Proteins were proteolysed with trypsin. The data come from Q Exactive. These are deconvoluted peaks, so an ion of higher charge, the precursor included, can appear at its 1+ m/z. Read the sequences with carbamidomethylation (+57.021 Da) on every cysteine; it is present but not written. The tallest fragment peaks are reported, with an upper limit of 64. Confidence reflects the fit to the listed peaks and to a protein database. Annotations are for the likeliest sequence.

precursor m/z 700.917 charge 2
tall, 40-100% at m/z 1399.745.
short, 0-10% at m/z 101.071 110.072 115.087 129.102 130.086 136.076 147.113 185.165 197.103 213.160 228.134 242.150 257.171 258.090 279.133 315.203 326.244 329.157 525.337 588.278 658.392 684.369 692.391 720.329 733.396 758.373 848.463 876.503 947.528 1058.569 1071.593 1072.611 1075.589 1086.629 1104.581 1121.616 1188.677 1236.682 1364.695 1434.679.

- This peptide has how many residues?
  13 residues long.

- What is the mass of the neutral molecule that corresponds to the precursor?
  Using (m/z − 1.00728) × 2, the mass is 1399.819 Da.

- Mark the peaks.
  101.071 [immonium Q] | 110.072 [immonium H] | 129.102 [y1-H2O] | 130.086 [y1-NH3] | 147.113 [y1] | 185.165 [a2] | 213.160 [b2] | 315.203 [y3] | 326.244 [b3] | 525.337 [y5] | 848.463 [y8] | 947.528 [y9] | 1058.569 [y10-NH3] | 1075.589 [y10] | 1086.629 [b10] | 1188.677 [y11]

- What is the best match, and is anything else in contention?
  1. VLIQVGHEPLPAK [confident]

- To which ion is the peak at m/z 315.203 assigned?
  The ion y3 gives the peak at m/z 315.203; it corresponds to the last 3 residues (PAK), charge 1+.